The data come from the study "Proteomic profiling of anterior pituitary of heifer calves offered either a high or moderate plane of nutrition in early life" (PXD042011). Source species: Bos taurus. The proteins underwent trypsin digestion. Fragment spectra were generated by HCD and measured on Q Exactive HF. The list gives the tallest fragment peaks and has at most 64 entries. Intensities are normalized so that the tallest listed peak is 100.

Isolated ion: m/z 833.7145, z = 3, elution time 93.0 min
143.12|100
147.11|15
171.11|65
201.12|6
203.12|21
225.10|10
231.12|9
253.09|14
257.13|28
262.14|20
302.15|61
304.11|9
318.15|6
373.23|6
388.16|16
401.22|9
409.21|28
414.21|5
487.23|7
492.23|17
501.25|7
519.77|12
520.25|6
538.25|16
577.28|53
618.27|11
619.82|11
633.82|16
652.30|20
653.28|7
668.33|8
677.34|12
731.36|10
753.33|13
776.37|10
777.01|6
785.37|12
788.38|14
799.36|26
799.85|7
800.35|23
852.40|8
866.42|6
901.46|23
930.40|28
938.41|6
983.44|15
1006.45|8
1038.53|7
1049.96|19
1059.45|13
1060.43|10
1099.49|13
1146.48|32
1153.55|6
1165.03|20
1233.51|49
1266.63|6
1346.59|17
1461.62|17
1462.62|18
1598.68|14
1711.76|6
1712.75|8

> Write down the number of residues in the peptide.
21 residues.

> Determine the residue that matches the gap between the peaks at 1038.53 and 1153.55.
The gap is 115.02, which matches aspartate (D), residue mass 115.03.

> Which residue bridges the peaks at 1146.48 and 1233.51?
Gap 87.03: serine (S), residue mass 87.03.

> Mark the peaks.
y1 147.11 | y2 262.14 | y3 409.21 | y4 538.25 | y5 652.30 | y6 799.36 | y7 930.40 | y8 1059.45 | y9 1146.48 | y10 1233.51 | y11 1346.59 | y12 1461.62 | y13 1598.68 | y13++ 799.85 | y14 1711.76 | y16++ 1006.45 | y17++ 1049.96 | y18++ 1099.49 | y19++ 1165.03 | y19+++ 777.01 | b2 171.11 | b3 302.15 | b4 401.22 | b7 788.38 | b8 901.46 | b9 1038.53 | b9++ 519.77 | b10 1153.55 | b10++ 577.28 | b11 1266.63 | b11++ 633.82 | b12++ 677.34 | b14++ 785.37 | b12-H2O++ 668.33 | b14-H2O++ 776.37 | a2 143.12 | a4 373.23 | LS internal 201.12 | VM-CO internal 203.12 | SH internal 225.10 | VM internal 231.12 | HD internal 253.09 | MVS internal 318.15 | SHY internal 388.16 | HYI internal 414.21 | VSHY internal 487.23 | SHYI internal 501.25 | y12 isotope 1462.62 | y14 isotope 1712.75

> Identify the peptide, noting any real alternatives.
{"AVMVSHYIHDLSSEMFNEFDK": "almost certain, 99%"}